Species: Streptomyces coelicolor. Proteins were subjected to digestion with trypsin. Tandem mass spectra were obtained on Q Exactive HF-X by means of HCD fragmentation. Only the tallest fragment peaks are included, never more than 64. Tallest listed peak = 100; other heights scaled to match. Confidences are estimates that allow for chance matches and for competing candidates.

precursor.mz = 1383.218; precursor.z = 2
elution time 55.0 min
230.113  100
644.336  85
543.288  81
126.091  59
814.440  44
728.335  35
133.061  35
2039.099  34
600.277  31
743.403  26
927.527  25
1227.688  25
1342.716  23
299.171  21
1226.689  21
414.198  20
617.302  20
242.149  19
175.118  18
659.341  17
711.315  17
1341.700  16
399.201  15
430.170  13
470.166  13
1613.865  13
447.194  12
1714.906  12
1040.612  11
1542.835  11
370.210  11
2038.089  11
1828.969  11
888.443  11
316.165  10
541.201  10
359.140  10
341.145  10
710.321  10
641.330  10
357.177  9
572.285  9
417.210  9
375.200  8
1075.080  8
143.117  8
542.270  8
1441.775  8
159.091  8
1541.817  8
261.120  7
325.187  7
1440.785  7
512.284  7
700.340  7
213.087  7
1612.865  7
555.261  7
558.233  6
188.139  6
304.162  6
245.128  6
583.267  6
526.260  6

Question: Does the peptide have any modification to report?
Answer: Modified: yes (acetylation on K5).

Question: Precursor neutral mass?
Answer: Multiplying (m/z − 1.00728) by 2 gives a neutral mass of 2764.421 Da.

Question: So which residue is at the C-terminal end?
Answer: R, arginine.

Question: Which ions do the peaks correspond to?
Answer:
- 175.118: y1
- 304.162: y2
- 375.200: y3
- 543.288: y5
- 644.336: y6
- 743.403: y7
- 814.440: y8
- 927.527: y9
- 1040.612: y10
- 1226.689: y11
- 1440.785: y13
- 1541.817: y14
- 1612.865: y15
- 2038.089: y19
- 430.170: b4
- 600.277: b5
- 728.335: b6
- 526.260: y5-NH3
- 710.321: b6-H2O
- 711.315: b6-NH3
- 572.285: a5
- 700.340: a6
- 242.149: internal AK(ac)
- 299.171: internal K(ac)Q
- 325.187: internal PLN
- 357.177: internal DAK(ac)
- 370.210: internal AK(ac)Q
- 414.198: internal GDAK(ac)
- 126.091: imm K(ac)-NH3
- 143.117: imm K(ac)
- 159.091: imm W
- 1227.688: y11 13C
- 1613.865: y15 13C

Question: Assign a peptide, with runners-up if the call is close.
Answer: WGDAK(ac)QPLNTATVDWLLAVTPAAER
Match confidence: secure
Lower-ranked matches: -

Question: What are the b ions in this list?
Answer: b4, b5 and b6.